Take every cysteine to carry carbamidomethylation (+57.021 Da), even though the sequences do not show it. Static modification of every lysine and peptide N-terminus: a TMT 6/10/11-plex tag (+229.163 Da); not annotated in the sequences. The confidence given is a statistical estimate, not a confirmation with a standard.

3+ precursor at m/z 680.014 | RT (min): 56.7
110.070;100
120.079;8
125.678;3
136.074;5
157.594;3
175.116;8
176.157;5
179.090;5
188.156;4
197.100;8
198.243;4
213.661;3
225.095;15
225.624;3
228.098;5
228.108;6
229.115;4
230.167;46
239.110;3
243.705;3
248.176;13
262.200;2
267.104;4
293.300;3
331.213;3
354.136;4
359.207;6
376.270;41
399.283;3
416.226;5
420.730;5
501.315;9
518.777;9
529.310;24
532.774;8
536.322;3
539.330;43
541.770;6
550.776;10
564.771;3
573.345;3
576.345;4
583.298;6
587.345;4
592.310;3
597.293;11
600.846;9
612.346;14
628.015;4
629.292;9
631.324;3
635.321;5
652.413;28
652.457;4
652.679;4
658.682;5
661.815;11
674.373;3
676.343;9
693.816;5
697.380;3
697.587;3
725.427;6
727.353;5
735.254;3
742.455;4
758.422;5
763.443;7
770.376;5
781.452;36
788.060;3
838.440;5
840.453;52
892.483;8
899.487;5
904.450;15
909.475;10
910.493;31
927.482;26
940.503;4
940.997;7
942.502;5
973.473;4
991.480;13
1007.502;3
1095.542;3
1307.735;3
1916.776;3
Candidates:
- EGLM[+15.9949]LDSHEELYK (99%)
Modifications: oxidation on M4
Formula: C84[13C]8H146N18[15N]2O29S
Bond coverage: 11 of 12
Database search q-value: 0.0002
Taxon: Mus musculus
Measured neutral mass: 2037.020 Da
Order not shown by the fragments: L5-D6
Peaks accounted for: imm. H 110.070; b_6-CH4SO 840.453; tag ion 230.167; y_2 539.330; y_1 376.270; y_4 781.452; y_5 910.493; y_3 652.413; b_7-CH4SO 927.482; b_3 529.310; b_6 904.450; internal-SH 225.095; b_4-CH4SO 612.346; b_7 991.480; a_3 501.315; b_9 2+ 629.292; b_4 676.343; y_5-H2O 892.483; internal-SH-CO 197.100; y_4-H2O 763.443; b_1 359.207; b_5-CH4SO 725.427; b_10 2+ 693.816; imm. Y 136.074; p-CH4SO 3+ 658.682; b_2 416.226; internal-HE 267.104; internal-SHE 354.136; b_7-H2O 973.473; internal-LD 229.115; b_8 2+ 564.771; internal-HE-CO 239.110; a_1 331.213

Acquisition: This one is from Mus musculus. Sample conditions: run type: fraction series; material: striatum; mixed conditions: vehicle + L-dopa and sitagliptin + L-dopa; fraction: fraction 09. Proteins were proteolysed with trypsin. Setup: Orbitrap Exploris 240, HCD.